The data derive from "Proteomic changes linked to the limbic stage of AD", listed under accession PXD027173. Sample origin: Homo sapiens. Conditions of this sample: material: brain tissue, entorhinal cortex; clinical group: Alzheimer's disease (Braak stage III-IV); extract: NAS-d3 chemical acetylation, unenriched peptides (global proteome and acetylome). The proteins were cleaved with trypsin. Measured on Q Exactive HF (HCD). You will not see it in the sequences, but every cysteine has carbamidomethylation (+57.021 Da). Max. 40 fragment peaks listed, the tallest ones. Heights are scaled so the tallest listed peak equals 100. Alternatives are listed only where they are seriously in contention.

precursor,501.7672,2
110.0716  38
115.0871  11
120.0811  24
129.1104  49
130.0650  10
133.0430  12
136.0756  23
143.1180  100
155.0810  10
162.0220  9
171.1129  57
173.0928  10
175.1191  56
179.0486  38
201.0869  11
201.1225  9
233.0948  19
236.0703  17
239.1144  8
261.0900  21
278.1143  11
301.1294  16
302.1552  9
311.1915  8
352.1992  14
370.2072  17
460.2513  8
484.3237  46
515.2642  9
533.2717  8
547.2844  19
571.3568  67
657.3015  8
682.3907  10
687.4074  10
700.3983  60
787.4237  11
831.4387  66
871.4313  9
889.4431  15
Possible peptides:
1. LGAEVYHTL (0.99)
Chemical formula: C46H71N11O14
Calculated monoisotopic mass: 1001.5182 Da
Error: +1.6 ppm
Matched intensity: 30%
Backbone bonds with an ion: 5 of 8
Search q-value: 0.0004
From protein: Gamma-enolase (ENO2, P09104)
Protein positions: 184-192
Organism: Homo sapiens
Observed mass: 1001.520 Da
Peptide ends: one end was not made by the enzyme
Residues the ladder does not order: A3-V5, H7-T8
Labelled peaks:
143.1180	a2
171.1129	b2
110.0716	Imm-H
136.0756	Imm-Y
370.2072	y3
889.4431	y8
352.1992	y3-H2O
871.4313	b8
515.2642	y4-H2O
533.2717	y4